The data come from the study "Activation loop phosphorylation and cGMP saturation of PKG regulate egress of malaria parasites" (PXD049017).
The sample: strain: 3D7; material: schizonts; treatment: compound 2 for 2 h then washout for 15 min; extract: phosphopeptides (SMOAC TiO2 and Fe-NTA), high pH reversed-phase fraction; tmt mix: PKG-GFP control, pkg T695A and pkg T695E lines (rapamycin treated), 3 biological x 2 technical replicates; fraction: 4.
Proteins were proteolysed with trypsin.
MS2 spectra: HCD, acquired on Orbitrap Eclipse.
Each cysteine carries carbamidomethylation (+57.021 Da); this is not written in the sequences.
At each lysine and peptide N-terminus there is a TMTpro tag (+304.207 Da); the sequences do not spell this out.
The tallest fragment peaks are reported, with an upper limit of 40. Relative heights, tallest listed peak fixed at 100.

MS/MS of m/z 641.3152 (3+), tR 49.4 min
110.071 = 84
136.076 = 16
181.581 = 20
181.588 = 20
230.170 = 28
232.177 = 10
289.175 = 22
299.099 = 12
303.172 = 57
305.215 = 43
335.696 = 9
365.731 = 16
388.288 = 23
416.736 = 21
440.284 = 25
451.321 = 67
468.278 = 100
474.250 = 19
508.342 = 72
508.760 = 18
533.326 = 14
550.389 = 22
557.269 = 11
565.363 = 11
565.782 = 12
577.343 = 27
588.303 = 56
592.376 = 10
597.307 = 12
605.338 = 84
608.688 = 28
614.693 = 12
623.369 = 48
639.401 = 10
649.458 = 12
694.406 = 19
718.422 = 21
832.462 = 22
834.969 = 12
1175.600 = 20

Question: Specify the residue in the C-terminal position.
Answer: Lysine, i.e. K.

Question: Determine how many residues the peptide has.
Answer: Number of residues: 11.

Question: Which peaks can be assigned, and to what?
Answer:
m/z 451.321: y1
m/z 508.342: y2
m/z 623.369: y3
m/z 694.406: y4
m/z 468.278: b1
m/z 605.338: b2
m/z 303.172: b2²⁺
m/z 718.422: b3
m/z 832.462: b4
m/z 416.736: b4²⁺
m/z 474.250: b5²⁺
m/z 508.760: b6-H3PO4²⁺
m/z 565.782: b7-H3PO4²⁺
m/z 440.284: a1
m/z 577.343: a2
m/z 110.071: imm(H)
m/z 136.076: imm(Y)
m/z 305.215: whole tag

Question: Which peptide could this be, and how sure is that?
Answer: YHLNDS(+79.97)NADGK - very high

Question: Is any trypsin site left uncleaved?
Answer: None.

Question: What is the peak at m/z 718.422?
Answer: m/z 718.422 is b3: the first 3 residues (YHL), charge 1+.